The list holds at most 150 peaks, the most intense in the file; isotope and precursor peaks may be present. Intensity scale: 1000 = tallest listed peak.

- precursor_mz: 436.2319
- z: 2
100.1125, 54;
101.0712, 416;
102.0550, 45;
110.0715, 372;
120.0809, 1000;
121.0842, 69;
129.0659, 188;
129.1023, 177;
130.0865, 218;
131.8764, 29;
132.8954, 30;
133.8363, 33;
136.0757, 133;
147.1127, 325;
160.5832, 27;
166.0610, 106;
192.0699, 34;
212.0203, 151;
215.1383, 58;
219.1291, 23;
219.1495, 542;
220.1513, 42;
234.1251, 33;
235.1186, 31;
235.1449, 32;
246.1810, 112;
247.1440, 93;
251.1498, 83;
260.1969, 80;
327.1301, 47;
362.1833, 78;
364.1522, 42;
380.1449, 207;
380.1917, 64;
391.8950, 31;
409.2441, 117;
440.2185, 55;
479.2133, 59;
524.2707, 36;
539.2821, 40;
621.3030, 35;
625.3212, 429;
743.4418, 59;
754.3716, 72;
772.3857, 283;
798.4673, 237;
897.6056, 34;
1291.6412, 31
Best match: VFTDYVK (prob. 99%)
Theoretical neutral mass: 870.4487 Da
Mass error: +0.6 ppm
Bonds covered: 6 of 6
From protein: Pyruvate carboxylase (pyc, Q9KWU4)
Species: Bacillus subtilis
Observed mass: 870.449 Da
Peak identities: imm F = 120.08; imm F isotope = 121.08; y1-18 = 129.10; y1-17 = 130.09; imm Y = 136.08; y1 = 147.11; a2 = 219.15; a2 isotope = 220.15; y2 = 246.18; b2 = 247.14; int FTD = 364.15; int TDY = 380.14; y3 = 409.24; int TDYV = 479.21; y4 = 524.27; y5 = 625.32; y6-18 = 754.37; y6 = 772.39

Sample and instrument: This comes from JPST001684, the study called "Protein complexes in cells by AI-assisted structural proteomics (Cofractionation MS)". The sample was taken from Bacillus subtilis subsp. subtilis str. 168. Experimental condition: strain: 168. The sample was digested using trypsin. Run on Q Exactive.